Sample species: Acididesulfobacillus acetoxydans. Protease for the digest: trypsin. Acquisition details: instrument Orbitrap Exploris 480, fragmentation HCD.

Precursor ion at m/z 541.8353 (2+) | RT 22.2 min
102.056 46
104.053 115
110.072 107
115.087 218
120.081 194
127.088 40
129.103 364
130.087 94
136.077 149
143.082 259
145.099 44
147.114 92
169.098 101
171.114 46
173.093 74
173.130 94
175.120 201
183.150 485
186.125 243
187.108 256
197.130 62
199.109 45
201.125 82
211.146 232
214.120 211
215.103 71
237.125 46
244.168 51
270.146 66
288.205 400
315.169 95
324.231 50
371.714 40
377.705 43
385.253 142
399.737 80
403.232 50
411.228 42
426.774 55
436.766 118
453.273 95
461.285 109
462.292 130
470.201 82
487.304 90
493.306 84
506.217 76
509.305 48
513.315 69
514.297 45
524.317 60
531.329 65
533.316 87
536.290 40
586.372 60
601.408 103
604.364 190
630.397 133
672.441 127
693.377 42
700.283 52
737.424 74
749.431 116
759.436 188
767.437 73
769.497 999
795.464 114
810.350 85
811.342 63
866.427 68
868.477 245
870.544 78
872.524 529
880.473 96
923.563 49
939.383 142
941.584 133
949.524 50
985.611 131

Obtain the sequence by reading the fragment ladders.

Since the precursor at m/z 541.8353 has charge 2+, its neutral mass is 1081.656 Da.

Beginning at water plus a proton (19.018), read the y ions from the C-terminus:
y1 175.120: +156.102 = R
y2 288.205: +113.085 = L/I
y3 403.232: +115.027 = D
y4 531.329: +128.097 = K
y5 630.397: +99.068 = V
y6 759.436: +129.039 = E
y7 872.524: +113.088 = L/I
y8 985.611: +113.087 = L/I
From the last y ion up to MH+: 97.05 = P

We read the b series from the N-terminus, starting from a proton (1.007):
b2 211.146: +210.139 = tentatively L/I + P, order unknown
b3 324.231: +113.085 = L/I
b4 453.273: +129.042 = E
b 795.464: +342.191 = tentatively R + W, order unknown
Step from the last b ion to MH+ less water: 269.19 = tentatively L/I + R, order unknown

Peptide: PILEVKDLR | calculated mass: 1081.650 Da. The steps do not tell L from I, so the letters chosen there are not shown by the ladders.

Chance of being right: 0.99
Explained peaks: 872.524 -> y7, 183.150 -> a2, 288.205 -> y2, 211.146 -> b2, 175.120 -> y1, 759.436 -> y6, 630.397 -> y5, 985.611 -> y8, 436.766 -> y7^2+, 795.464 -> b7, 453.273 -> b4, 533.316 -> prec-NH3^2+, 493.306 -> y8^2+, 513.315 -> y4-H2O, 531.329 -> y4, 324.231 -> b3, 403.232 -> y3, 102.056 -> imm(E), 514.297 -> y4-NH3, 371.714 -> y6-NH3^2+